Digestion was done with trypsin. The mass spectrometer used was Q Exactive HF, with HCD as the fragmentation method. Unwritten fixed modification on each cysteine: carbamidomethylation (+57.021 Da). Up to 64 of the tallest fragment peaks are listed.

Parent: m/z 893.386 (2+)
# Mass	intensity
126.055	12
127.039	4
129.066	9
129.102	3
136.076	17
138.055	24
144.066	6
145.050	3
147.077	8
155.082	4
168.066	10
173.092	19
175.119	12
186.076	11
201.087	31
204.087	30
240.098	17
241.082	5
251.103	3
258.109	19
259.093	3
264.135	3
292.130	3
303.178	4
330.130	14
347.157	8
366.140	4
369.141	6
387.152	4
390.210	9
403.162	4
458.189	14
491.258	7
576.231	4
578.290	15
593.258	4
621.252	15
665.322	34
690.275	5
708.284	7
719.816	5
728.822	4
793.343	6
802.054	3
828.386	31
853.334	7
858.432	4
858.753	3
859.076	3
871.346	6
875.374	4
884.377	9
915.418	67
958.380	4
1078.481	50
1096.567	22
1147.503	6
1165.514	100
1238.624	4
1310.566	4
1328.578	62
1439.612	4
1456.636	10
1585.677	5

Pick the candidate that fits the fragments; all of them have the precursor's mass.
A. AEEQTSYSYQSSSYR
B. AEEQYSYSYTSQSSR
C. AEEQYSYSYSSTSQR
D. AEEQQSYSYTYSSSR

C

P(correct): 0.99
Labelled peaks:
mz,ion
136.076,imm(Y)
173.092,a2
175.119,y1
201.087,b2
240.098,internal EQ-18
241.082,internal EE-18
251.103,internal YS
258.109,internal EQ
259.093,internal EE
264.135,internal QY-28
292.130,internal QY
303.178,y2
330.130,b3
369.141,internal EEQ-18
387.152,internal EEQ
390.210,y3
458.189,b4
491.258,y4
578.290,y5
593.258,a5
621.252,b5
665.322,y6
690.275,b6-18
708.284,b6
719.816,y12-18(2+)
728.822,y12(2+)
793.343,y13(2+)
828.386,y7
853.334,b7-18
871.346,b7
884.377,prec-18(2+)
915.418,y8
958.380,b8
1078.481,y9
1147.503,y10-18
1165.514,y10
1310.566,y11-18
1328.578,y11
1439.612,y12-17
1456.636,y12
1585.677,y13